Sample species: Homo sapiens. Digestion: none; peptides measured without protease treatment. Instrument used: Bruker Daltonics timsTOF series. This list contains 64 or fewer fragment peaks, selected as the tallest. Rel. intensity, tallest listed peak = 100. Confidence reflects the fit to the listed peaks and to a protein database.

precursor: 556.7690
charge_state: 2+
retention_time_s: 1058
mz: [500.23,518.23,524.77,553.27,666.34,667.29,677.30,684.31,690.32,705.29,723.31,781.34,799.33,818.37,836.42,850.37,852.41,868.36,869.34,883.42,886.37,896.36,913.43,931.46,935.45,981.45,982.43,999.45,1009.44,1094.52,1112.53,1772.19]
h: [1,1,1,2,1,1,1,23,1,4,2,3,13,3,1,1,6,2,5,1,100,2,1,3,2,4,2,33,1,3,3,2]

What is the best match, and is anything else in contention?
1) ILSDMRSQY [99%]

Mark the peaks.
553.27: y(4), 684.31: y(5), 799.33: y(6), 886.37: y(7), 999.45: y(8), 500.23: y(8)^2, 931.46: b(8), 667.29: y(5)-NH3, 868.36: y(7)-H2O, 869.34: y(7)-NH3, 981.45: y(8)-H2O, 982.43: y(8)-NH3, 1112.53: p

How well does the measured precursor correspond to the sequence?
The calculated m/z comes out at 556.7739, for an error of -8.8 ppm.

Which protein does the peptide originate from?
Keratin, type I cytoskeletal 19 (KRT19, P08727), residues 248 to 256.

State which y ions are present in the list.
y4, y5, y6, y7 and y8.